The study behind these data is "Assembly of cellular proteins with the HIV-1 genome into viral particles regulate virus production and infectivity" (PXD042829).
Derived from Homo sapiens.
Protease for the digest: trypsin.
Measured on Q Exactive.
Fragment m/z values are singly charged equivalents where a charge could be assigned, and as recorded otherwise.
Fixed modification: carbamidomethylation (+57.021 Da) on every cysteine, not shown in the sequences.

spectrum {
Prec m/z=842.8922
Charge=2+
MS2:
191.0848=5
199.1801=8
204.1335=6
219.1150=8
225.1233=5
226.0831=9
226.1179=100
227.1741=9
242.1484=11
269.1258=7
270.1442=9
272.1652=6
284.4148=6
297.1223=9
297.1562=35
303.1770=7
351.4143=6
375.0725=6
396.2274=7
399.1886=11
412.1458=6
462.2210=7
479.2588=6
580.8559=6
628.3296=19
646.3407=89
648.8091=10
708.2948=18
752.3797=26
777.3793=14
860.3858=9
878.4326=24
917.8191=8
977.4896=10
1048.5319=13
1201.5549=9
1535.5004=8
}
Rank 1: (-17.03)-QNADPQAVTMPATETK
Match confidence: 99%
Close rivals: none found
Mods: cyclisation to pyroglutamate on the N-terminus; Chemical formula: C70H113N19O27S; Theoretical neutral mass: 1683.7774 Da; Cleavages seen: 8 of 15; Order not fixed by the main ion series: Q1-N2, P5-Q6, P11-K16
Assignments: b(2) 226.0831; a(3) 269.1258; internal-PAT 270.1442; b(3) 297.1223; internal-PQA 297.1562; internal-PQAV 396.2274; internal-PATE 399.1886; b(4) 412.1458; y(6)-H2O 628.3296; y(6) 646.3407; b(7) 708.2948; y(7) 777.3793; y(8) 878.4326; y(9) 977.4896; y(10) 1048.5319